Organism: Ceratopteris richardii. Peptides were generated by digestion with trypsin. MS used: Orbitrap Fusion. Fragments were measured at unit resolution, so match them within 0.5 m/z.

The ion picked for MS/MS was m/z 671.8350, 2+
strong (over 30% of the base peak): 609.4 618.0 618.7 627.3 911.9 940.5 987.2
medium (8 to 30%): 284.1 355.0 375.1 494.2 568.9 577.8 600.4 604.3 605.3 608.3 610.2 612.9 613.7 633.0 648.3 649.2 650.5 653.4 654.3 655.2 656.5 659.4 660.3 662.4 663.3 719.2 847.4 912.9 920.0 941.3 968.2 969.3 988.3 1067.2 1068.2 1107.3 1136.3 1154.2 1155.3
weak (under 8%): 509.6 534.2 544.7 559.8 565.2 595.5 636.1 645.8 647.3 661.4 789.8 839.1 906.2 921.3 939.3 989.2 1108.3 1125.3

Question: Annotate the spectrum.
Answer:
ion	m/z
y9	839.1
y10	968.2
b3	375.1
b6	648.3
b7	719.2
b9	920.0
b11	1154.2
b11++	577.8
b12++	627.3
b11-H2O	1136.3
y11 or b10	1067.2
b11 M+1	1155.3

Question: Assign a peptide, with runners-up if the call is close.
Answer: KFVEGSANSFSVA
Match probability: 0.99
Lower-ranked matches: none in contention